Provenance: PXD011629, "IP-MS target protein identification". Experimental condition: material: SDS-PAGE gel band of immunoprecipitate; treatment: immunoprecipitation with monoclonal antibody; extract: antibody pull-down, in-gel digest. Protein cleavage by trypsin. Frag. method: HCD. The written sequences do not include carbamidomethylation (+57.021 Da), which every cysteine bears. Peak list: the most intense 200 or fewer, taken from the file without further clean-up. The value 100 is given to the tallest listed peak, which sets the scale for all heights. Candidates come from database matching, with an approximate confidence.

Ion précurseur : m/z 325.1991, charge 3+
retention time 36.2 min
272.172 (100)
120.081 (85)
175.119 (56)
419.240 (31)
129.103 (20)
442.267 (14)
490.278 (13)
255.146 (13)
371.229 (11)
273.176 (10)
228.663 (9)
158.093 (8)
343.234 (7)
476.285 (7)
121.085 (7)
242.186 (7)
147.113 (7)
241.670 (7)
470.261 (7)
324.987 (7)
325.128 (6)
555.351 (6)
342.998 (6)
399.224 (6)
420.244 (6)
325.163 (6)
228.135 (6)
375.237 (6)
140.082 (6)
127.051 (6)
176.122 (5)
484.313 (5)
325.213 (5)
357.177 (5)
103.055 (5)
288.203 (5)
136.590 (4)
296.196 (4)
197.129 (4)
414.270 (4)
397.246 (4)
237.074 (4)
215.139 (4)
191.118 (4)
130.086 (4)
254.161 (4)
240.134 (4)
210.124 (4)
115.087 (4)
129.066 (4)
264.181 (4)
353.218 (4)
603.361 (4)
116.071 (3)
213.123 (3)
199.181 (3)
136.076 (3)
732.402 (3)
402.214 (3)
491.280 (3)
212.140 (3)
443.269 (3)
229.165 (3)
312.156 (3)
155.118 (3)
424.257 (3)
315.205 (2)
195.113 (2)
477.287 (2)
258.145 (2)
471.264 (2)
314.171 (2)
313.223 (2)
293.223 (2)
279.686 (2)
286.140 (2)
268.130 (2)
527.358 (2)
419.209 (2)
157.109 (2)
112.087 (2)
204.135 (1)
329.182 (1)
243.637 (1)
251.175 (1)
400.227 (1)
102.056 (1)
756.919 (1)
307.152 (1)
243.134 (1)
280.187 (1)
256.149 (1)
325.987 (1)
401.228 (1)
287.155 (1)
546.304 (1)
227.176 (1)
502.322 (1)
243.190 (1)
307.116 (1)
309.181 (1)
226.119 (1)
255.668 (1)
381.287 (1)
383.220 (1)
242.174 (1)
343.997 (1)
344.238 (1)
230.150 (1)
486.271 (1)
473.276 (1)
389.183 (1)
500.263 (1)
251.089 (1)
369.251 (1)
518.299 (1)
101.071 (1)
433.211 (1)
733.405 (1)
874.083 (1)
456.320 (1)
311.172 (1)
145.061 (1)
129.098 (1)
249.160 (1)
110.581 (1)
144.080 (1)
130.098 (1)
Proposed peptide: LKEIAFPR
Match confidence: 98%
Alternatives: -
Mods: none
Share of listed intensity explained: 63%
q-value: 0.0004
Species: Homo sapiens
Precursor neutral mass: 972.575 Da
Peak annotations: [(175.12, "y1+ +R"), (272.17, "y2+ +P"), (136.59, "y2++"), (419.24, "y3+ +F"), (210.12, "y3++"), (490.28, "y4+ +A"), (603.36, "y5+ +I"), (732.40, "y6+ +E"), (242.19, "b2+ +LK"), (371.23, "b3+ +E"), (484.31, "b4+ +I"), (555.35, "b5+ +A"), (157.11, "y1-H2O+"), (158.09, "y1-NH3+"), (254.16, "y2-H2O+"), (255.15, "y2-NH3+"), (401.23, "y3-H2O+"), (402.21, "y3-NH3+"), (353.22, "b3-H2O+"), (343.23, "a3+"), (456.32, "a4+"), (527.36, "a5+"), (215.14, "internal EI-CO"), (230.15, "internal KE-CO"), (240.13, "internal KE-H2O"), (243.13, "internal EI"), (258.15, "internal KE"), (314.17, "internal EIA"), (442.27, "internal KEIA"), (102.06, "imm. E"), (112.09, "imm. R-NH3"), (120.08, "imm. F"), (121.09, "imm. F 13C"), (176.12, "y1+ 13C"), (243.19, "b2+ 13C"), (256.15, "y2-NH3+ 13C"), (273.18, "y2+ 13C"), (344.24, "a3+ 13C"), (420.24, "y3+ 13C"), (443.27, "internal KEIA 13C"), (491.28, "y4+ 13C"), (733.41, "y6+ 13C")]